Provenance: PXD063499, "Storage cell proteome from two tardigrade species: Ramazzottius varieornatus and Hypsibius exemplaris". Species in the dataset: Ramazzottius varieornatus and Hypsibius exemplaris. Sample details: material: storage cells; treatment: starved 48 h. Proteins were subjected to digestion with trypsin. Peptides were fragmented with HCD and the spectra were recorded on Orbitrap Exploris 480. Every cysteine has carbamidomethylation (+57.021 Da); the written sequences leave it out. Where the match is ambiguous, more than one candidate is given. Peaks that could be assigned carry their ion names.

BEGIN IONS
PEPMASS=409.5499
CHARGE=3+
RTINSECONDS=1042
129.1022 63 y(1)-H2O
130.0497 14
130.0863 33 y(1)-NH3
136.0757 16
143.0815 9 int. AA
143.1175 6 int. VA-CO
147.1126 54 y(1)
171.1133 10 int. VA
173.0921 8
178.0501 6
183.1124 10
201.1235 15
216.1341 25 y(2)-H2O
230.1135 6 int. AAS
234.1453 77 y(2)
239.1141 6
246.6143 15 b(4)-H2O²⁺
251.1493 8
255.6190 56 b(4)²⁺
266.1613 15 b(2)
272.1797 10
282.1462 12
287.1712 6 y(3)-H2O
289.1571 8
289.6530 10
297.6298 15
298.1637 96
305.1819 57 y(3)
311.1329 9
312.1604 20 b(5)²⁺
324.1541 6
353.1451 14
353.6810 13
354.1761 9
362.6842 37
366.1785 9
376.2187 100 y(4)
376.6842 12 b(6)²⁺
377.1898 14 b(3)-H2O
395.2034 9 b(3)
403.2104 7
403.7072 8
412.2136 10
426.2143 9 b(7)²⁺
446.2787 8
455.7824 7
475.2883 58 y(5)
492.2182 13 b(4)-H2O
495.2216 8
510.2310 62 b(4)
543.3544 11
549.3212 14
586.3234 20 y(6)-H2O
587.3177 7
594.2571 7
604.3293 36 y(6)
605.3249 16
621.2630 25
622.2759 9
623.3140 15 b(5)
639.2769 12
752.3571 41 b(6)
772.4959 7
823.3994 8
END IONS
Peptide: HKEDIEVAASK, probability 0.99
Calculated mass: 1225.6303 Da
Precursor error: -1.9 ppm
Intensity explained: 63%
Backbone bonds with an ion: 9 of 10
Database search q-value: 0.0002
Protein match: Uncharacterized protein (RvY_03751, A0A1D1UYJ3)
Residues: 296-306
Organism: Ramazzottius varieornatus
Measured neutral mass: 1225.628 Da
Stretches of unproven order: H1-K2